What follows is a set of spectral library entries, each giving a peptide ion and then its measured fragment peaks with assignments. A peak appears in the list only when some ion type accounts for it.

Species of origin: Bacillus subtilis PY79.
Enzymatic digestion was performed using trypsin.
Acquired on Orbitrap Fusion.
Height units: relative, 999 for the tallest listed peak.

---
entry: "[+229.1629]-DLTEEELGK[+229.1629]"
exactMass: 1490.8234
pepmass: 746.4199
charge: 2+
mass_to_charge: [230.170,345.198,376.276,430.287,433.298,458.282,531.335,546.382,559.330,660.379,675.426,688.373,789.420,804.468,817.416,918.465,928.449,933.509,946.458,1034.558,1059.541,1116.565,1147.636]
I: [999,540,349,110,422,171,42,174,143,74,102,217,99,109,322,129,52,108,441,155,151,79,163]
ann: ["tag ion","b1","y1","a2","y2","b2","a3","y3","b3","a4","y4","b4","a5","y5","b5","a6","b6-H2O","y6","b6","y7","b7","b8","y8"]
Chance of being right: 0.99

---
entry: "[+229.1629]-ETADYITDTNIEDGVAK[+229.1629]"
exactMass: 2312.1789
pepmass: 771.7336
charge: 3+
mass_to_charge: [102.055,136.076,189.088,197.129,199.072,215.140,216.099,217.083,230.171,243.135,359.214,376.277,447.315,460.263,531.300,546.384,603.405,646.327,701.411,718.432,781.396,809.391,829.466,847.475,894.479,922.475,960.560,1005.508,1023.522,1138.549,1221.583,1353.640]
I: [50,265,28,25,41,39,37,83,379,47,49,525,586,40,57,113,322,989,33,286,100,999,94,278,82,424,36,79,148,153,35,30]
ann: ["immonium E","immonium Y","int TD-CO","int IT-H2O","int TD-H2O","int IT","int TN","int TD","tag ion","int IE","b1","y1","y2","b2","b3","y3","y4","b4","y5-NH3","y5","a5","b5","y6-H2O","y6","a6","b6","y7","b7-H2O","b7","b8","b9-H2O","b10"]
Chance of being right: 0.99

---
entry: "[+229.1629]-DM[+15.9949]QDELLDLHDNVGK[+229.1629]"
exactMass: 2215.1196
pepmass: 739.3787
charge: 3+
mass_to_charge: [102.055,110.071,223.156,229.119,230.171,245.078,251.151,253.094,317.203,342.203,345.198,366.178,367.137,376.276,428.236,433.298,441.239,466.205,481.205,492.233,506.293,532.367,556.294,629.384,646.410,671.321,735.320,744.411,761.437,785.868,800.364,836.364,864.362,898.494,913.448,949.448,977.446,1011.577,1026.532,1090.524,1126.609,1141.558,1205.555,1239.696,1254.644,1318.642,1506.730,1620.771]
I: [42,638,42,30,429,46,86,182,117,40,120,76,60,283,39,680,33,43,32,30,31,266,52,61,457,398,160,72,744,34,491,32,398,472,343,35,233,65,165,47,77,999,393,42,163,66,133,50]
ann: ["immonium E","immonium H","int LH-CO","int LD","tag ion","int DE","int LH","int HD","a1","int LLD","b1","int DLH","int HDN","y1","b2-CH4SO","y2","y6-NH3 2+","int HDNV","int DLHD","b2","y7 2+","y3","b3-CH4SO","y4-NH3","y4","b4-CH4SO","b4","y5-NH3","y5","b11 2+","b5-CH4SO","a5","b5","y6","b6-CH4SO","a6","b6","y7","b7-CH4SO","b7","y8","b8-CH4SO","b8","y9","b9-CH4SO","b9","b11-CH4SO","b12-CH4SO"]
Chance of being right: 0.99